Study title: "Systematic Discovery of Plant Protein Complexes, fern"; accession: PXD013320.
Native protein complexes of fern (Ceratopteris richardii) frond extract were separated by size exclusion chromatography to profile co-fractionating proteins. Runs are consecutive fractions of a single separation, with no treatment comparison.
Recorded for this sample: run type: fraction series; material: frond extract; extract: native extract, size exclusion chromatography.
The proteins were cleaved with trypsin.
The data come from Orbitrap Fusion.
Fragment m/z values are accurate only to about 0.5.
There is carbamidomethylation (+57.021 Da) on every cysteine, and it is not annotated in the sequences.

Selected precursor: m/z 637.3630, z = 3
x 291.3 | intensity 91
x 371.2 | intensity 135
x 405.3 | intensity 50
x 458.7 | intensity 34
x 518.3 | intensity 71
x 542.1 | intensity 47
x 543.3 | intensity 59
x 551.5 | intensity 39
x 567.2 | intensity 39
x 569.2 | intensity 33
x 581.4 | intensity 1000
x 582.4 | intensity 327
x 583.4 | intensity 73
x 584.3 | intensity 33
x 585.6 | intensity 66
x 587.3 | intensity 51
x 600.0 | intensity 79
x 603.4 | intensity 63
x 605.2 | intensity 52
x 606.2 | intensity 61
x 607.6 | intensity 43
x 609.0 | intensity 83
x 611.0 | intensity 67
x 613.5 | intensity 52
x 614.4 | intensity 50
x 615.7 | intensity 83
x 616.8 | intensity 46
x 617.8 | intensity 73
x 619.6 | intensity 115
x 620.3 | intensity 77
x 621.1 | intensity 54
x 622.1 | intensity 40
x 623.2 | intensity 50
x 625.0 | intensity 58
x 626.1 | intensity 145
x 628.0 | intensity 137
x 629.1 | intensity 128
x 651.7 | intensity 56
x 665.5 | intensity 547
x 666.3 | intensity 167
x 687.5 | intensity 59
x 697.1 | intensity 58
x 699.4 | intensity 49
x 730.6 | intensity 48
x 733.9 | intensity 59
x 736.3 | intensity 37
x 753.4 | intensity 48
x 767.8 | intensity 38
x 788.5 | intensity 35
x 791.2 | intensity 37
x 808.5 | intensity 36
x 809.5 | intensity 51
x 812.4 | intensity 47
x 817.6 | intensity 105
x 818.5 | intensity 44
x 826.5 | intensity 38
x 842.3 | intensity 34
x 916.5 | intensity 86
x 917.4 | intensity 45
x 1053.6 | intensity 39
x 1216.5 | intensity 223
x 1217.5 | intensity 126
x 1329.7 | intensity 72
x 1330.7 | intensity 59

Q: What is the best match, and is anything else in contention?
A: IYQLIDAVDANIPIPVR
Certainty: confident
Not ruled out: none in contention

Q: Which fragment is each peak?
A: 371.2 y3 | 581.4 y5 | 291.3 y5^2+ | 808.5 y7 | 753.4 y14^2+ | 518.3 b4 | 916.5 b8 | 458.7 b8^2+ | 1216.5 b11 | 609.0 b11^2+ | 1329.7 b12 | 665.5 b12^2+ | 603.4 a5 | 817.6 y15^2+ or b7 | 582.4 y5 isotope | 917.4 b8 isotope | 1217.5 b11 isotope | 1330.7 b12 isotope

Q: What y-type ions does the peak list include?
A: y3, y5, y7 and y14.

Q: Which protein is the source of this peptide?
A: Elongation factor Tu (KP509_29G042900, A0A8T2R8Q2), residues 268 to 284 (shared; other genes: 1).